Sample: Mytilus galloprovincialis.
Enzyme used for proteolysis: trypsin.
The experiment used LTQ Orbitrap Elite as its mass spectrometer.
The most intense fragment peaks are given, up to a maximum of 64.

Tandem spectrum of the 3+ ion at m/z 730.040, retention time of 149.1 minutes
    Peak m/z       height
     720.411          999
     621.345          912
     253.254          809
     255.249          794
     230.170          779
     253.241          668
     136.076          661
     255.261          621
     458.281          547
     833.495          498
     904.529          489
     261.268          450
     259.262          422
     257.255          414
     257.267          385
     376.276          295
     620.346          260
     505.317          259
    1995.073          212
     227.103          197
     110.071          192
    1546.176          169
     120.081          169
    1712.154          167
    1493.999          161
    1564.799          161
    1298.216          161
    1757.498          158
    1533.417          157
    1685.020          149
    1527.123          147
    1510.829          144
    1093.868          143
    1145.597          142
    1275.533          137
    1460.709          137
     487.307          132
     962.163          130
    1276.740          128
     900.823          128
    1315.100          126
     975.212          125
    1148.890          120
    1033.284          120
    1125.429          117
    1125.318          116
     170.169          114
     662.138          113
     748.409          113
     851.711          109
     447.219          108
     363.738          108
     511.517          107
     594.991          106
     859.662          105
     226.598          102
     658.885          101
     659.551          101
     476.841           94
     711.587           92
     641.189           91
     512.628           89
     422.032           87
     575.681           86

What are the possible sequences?
[TMT6plex]-IDYVLAYEDEQDEK[TMT6plex]
Assignment confidence: confident, 99%

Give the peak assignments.
mz,ion
136.08,immonium Y
230.17,whole tag
376.28,y1
458.28,b2
487.31,y2-H2O
505.32,y2
620.35,y3
621.35,b3
720.41,b4
748.41,y4
833.50,b5
904.53,b6

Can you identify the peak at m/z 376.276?
m/z 376.276 corresponds to y1, i.e. the last residue (K), charge 1+.

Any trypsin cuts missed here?
Zero.